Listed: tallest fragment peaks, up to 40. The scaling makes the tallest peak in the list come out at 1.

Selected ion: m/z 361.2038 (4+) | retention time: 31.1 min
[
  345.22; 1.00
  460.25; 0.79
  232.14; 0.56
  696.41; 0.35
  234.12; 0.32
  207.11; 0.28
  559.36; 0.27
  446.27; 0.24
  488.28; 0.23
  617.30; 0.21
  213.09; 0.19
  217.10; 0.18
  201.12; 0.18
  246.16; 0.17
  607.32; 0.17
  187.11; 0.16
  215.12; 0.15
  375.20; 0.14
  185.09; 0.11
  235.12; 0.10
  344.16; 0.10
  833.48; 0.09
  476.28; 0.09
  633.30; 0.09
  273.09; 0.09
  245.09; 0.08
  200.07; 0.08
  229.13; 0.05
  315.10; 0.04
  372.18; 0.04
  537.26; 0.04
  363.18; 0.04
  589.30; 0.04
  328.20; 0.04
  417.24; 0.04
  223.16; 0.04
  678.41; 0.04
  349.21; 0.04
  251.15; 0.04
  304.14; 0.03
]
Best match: LPDVSPHHITVAR 0.99
Modifications: none
Elemental formula: C64H104N20O18
Calculated monoisotopic mass: 1440.7837 Da
Error: +1.6 ppm
Intensity explained: 34%
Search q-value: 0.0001
Protein: Flagellar radial spoke protein-like (LMXM_08_29_0660, E9AM12)
Taxon: Leishmania mexicana
Precursor neutral mass: 1440.786 Da
Fragment matches:
y2-NH3: 229.13
y2: 246.16
y3-NH3: 328.20
y3: 345.22
y7^2+: 417.24
y4: 446.27
y5: 559.36
internal-PDVSPH: 633.30
y6-H2O: 678.41
y6: 696.41
y7: 833.48

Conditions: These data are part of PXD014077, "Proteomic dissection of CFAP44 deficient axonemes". The sample is from Leishmania mexicana MHOM/GT/2001/U1103. Conditions of this sample: strain: MHOM/GT/2001/U1103 Cas9 T7; material: flagellar skeletons (axonemes) of promastigotes; genotype: parental (Cas9 T7); extract: detergent- and salt-insoluble flagellar skeleton fraction. Protease for the digest: trypsin. Tandem mass spectra were obtained on Q Exactive by means of HCD fragmentation.